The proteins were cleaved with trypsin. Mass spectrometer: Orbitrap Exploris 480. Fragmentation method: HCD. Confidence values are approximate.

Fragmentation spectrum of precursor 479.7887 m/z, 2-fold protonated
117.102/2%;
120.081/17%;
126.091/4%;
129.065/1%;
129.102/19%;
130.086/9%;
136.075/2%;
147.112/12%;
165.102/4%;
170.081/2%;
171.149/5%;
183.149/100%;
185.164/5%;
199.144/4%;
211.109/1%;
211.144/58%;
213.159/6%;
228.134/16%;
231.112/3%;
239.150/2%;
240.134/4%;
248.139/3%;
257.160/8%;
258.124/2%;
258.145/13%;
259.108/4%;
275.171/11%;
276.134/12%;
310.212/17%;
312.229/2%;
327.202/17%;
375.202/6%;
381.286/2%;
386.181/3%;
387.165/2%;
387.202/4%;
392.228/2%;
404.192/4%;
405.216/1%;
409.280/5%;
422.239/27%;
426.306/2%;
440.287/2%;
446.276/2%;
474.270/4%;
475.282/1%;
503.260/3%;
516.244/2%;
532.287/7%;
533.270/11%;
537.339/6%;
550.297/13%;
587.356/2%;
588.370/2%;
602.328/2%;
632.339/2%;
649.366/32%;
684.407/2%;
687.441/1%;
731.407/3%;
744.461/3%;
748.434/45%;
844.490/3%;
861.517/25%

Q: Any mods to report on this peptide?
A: None to report.

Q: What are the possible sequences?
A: PLVVQFQK
ID confidence: 99%
Other contenders: none close

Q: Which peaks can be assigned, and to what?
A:
147.112,y1
275.171,y2
422.239,y3
550.297,y4
649.366,y5
748.434,y6
861.517,y7
211.144,b2
310.212,b3
409.280,b4
537.339,b5
684.407,b6
129.102,y1-18
130.086,y1-17
257.160,y2-18
258.145,y2-17
405.216,y3-17
532.287,y4-18
533.270,y4-17
632.339,y5-17
731.407,y6-17
844.490,y7-17
183.149,a2
381.286,a4
171.149,int VV-28
185.164,int LV-28
199.144,int VV
213.159,int LV
228.134,int VQ
248.139,int QF-28
276.134,int QF
312.229,int LVV
327.202,int VVQ
375.202,int VQF
404.192,int QFQ
440.287,int LVVQ
474.270,int VVQF
503.260,int VQFQ
120.081,imm(F)

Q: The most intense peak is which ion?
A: The ion a2 gives the peak at m/z 183.149; it corresponds to the first 2 residues (PL), charge 1+, minus CO.